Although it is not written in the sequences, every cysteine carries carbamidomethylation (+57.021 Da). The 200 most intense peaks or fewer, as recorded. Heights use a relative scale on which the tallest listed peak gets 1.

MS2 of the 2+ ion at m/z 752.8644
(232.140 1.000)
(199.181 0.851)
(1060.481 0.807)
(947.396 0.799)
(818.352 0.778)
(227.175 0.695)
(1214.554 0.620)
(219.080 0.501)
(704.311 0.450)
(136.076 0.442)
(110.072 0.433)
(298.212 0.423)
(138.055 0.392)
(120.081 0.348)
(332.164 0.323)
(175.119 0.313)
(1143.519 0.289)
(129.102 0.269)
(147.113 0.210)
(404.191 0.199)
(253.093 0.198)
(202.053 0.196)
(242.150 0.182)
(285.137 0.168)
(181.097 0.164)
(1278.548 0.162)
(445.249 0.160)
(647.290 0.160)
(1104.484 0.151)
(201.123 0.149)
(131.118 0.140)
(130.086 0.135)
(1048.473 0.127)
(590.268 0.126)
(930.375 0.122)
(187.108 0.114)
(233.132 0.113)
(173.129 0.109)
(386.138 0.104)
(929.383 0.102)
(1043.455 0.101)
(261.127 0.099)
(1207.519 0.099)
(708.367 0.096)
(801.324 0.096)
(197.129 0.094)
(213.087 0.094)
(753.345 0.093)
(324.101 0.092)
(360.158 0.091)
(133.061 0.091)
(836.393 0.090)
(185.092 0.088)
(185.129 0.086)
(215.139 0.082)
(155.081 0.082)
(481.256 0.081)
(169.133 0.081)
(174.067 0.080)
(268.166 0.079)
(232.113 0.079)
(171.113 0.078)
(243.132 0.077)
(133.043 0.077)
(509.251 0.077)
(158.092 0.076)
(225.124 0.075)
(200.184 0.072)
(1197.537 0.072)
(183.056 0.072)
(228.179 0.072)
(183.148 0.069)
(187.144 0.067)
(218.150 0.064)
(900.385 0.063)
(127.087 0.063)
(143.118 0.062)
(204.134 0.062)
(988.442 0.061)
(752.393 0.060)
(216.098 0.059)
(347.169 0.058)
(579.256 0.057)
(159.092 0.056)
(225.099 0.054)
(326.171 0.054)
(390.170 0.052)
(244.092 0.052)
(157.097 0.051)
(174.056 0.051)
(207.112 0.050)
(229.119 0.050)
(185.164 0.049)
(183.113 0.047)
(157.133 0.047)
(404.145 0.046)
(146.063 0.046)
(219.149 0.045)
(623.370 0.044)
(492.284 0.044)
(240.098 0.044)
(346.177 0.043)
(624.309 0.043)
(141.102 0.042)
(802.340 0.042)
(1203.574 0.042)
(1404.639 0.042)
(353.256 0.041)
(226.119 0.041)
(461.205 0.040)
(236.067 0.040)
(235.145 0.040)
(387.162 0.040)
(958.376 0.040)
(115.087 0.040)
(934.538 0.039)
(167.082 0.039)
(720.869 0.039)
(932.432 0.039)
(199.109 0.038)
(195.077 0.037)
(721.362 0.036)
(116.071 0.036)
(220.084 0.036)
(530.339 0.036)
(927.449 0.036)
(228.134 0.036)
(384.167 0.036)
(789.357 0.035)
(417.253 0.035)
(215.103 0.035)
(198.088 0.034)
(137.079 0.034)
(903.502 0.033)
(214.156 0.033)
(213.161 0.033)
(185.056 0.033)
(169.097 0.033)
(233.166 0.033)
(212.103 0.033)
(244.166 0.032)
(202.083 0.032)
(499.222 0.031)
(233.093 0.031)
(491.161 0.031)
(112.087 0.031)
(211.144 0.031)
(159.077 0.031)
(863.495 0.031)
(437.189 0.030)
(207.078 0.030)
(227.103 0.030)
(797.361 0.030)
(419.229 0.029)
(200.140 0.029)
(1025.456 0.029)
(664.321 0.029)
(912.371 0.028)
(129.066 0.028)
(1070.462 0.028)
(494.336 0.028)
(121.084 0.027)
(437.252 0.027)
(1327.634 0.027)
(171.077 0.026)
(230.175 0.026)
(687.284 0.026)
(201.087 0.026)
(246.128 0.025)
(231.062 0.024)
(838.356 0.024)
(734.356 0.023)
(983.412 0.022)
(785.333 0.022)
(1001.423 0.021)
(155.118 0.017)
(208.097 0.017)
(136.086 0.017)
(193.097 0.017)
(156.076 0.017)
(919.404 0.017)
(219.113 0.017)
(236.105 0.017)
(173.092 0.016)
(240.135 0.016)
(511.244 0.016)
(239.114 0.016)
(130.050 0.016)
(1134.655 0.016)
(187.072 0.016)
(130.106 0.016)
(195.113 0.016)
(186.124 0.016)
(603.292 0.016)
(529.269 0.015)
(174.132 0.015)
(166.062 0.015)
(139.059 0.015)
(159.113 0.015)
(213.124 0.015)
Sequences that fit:
  LLAM(ox)LENGGWGDGR [0.99]
Modified residues: oxidation on M4 | Elemental formula: C64H101N19O21S | Calculated monoisotopic mass: 1503.7140 Da | Error: +0.2 ppm | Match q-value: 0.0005 | Precursor neutral mass: 1503.714 Da | Order not fixed by the main ion series: none
Identified fragments: 112.087 = immonium R-NH3, 157.133 = LA-CO internal, 158.092 = y1-NH3, 159.092 = immonium W, 175.119 = y1, 185.129 = LA internal, 199.181 = a2, 200.184 = a2 13C, 215.139 = LE-CO internal, 216.098 = EN-CO internal, 219.080 = AM(ox) internal, 220.084 = AM(ox) internal 13C, 225.124 = LE-H2O internal, 227.175 = b2, 228.179 = b2 13C, 232.140 = y2, 233.132 = M(ox)L-CO internal, 243.132 = LE internal, 244.092 = EN internal, 261.127 = M(ox)L internal, 298.212 = b3, 332.164 = LAM(ox) internal, 347.169 = y3, 387.162 = y4-NH3, 390.170 = M(ox)LE internal, 404.191 = y4, 417.253 = a4, 445.249 = b4, 461.205 = AM(ox)LE internal, 494.336 = b5-CH4SO, 590.268 = y5, 647.290 = y6, 687.284 = y7-NH3, 704.311 = y7, 720.869 = precursor-CH4SO++, 801.324 = y8-NH3, 818.352 = y8, 929.383 = y9-H2O, 930.375 = y9-NH3, 947.396 = y9, 1043.455 = y10-NH3, 1060.481 = y10, 1143.519 = y11-CH4SO, 1207.519 = y11, 1214.554 = y12-CH4SO, 1278.548 = y12, 1327.634 = y13-CH4SO

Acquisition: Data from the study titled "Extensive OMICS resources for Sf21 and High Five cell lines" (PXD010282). Species in the dataset: Spodoptera frugiperda and Trichoplusia ni. Sample details: strain: Sf21; material: cells; extract: tryptic peptides, high pH reversed-phase prefractionated; method: MaxQuant Andromeda peak list, HCD FTMS. Proteins were subjected to digestion with trypsin. The software merged each recognised isotope cluster into one peak at charge 1.